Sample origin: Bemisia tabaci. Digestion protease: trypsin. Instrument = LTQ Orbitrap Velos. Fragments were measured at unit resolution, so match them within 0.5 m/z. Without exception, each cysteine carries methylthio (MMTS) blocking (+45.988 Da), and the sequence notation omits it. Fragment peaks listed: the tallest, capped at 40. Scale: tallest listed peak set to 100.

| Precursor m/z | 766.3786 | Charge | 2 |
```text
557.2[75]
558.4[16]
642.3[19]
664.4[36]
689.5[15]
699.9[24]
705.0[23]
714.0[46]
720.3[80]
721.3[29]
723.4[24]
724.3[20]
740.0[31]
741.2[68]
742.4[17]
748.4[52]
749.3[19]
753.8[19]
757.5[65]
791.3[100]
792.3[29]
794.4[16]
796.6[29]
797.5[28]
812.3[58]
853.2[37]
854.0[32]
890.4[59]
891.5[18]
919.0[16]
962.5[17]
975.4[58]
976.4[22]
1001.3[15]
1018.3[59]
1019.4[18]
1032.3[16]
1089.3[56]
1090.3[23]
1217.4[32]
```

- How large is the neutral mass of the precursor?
  Taking the proton mass 1.00728 off the m/z and then multiplying by 2 gives 1530.743 Da.

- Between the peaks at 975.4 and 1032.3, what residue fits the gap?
  Measured gap 56.9 versus residue mass 57.0: a match to glycine (G).

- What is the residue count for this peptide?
  Residues: 16.

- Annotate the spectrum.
  y6 at 557.2 | y6 M+1 at 558.4 | b7 at 642.3 | b14^2 at 664.4 | b15^2 at 714.0 | y7 at 720.3 | y7 M+1 at 721.3 | b8-H2O at 723.4 | b8 at 741.2 | b8 M+1 at 742.4 | p-H2O^2 at 757.5 | y8 at 791.3 | y8 M+1 at 792.3 | b9-H2O at 794.4 | b9 at 812.3 | y9 at 890.4 | y9 M+1 at 891.5 | b10 at 975.4 | b10 M+1 at 976.4 | y10-NH3 at 1001.3 | y10 at 1018.3 | y10 M+1 at 1019.4 | b11 at 1032.3 | y11 at 1089.3 | y11 M+1 at 1090.3 | y12 at 1217.4

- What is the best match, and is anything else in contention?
  GSAVQAQVAYGGTHVS
Estimated probability: 99%

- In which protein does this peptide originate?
  RNA helicase (BEMITA_LOCUS10306, A0A9P0F4J5), residues 299 to 314.

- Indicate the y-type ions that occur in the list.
  y6, y7, y8, y9, y10, y11 and y12.

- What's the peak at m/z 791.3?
  Peak at m/z 791.3, assigned y8: the last 8 residues (AYGGTHVS), charge 1+.

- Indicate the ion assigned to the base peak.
  m/z 791.3 corresponds to y8, i.e. the last 8 residues (AYGGTHVS), charge 1+.